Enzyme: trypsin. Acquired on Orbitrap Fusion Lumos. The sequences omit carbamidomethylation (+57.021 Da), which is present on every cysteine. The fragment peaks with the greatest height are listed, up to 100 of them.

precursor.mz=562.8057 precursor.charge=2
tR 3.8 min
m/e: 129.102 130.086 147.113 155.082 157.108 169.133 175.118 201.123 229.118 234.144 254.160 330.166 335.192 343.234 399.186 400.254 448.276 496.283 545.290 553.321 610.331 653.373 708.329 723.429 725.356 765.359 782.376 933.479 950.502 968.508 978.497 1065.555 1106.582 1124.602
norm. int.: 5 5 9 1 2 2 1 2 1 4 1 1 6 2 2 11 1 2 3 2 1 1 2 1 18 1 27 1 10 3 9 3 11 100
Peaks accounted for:
147.113  y1 +K
343.234  y3 +PV
400.254  y4 +G
968.508  y9
254.160  b2 +RP
496.283  b4 +LE
610.331  b5 +N
725.356  b6 +D
782.376  b7 +G
978.497  b9 +PV
129.102  y1-H2O
130.086  y1-NH3
708.329  b6-NH3
950.502  a9
1124.602  precursor
155.082  internal GP
Call: RPLENDGPVK
Match confidence: high, 99%
Molecular formula: C48H81N15O16; Calculated mass: 1123.5986 Da; Precursor mass error: -1.5 ppm; Share of listed intensity explained: 82%; Backbone bonds with an ion: 7 of 9; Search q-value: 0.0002; Measured neutral mass: 1123.597 Da; Residues whose order the peaks leave open: L3-E4, P8-V9